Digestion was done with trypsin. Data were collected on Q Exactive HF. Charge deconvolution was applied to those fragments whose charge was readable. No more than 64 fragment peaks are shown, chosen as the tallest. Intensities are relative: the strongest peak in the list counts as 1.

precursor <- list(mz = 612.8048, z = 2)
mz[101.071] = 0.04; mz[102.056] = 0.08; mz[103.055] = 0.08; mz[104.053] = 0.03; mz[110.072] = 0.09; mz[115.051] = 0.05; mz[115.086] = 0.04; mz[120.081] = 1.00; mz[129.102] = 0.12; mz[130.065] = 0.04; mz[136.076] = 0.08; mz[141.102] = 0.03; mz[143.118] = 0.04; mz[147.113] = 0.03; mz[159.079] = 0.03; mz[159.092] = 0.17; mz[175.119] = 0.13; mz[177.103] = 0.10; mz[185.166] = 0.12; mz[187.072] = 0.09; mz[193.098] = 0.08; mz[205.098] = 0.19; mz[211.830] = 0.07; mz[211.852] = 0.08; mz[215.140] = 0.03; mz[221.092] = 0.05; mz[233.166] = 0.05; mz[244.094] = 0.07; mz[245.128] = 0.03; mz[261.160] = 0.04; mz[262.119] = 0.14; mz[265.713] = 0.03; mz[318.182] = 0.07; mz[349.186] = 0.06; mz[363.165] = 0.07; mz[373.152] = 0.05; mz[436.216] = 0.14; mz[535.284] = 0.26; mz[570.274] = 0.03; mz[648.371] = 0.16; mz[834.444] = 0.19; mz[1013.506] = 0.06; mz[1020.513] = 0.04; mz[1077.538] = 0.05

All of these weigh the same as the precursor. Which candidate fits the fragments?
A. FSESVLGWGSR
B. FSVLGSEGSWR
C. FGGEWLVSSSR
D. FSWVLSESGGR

Answer: C
Tally of matched b and y ions: 2 for A, 2 for B, 10 for C and 2 for D.

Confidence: 0.99
Annotated peaks: [(102.06, "imm(E)"), (115.05, "internal-GG"), (120.08, "imm(F)"), (159.09, "imm(W)"), (175.12, "y1"), (177.10, "a2"), (187.07, "internal-GE"), (205.10, "b2"), (244.09, "internal-GGE"), (245.13, "y2-NH3"), (262.12, "b3"), (349.19, "y3"), (373.15, "b4-H2O"), (436.22, "y4"), (535.28, "y5"), (648.37, "y6"), (834.44, "y7"), (1020.51, "y9"), (1077.54, "y10")]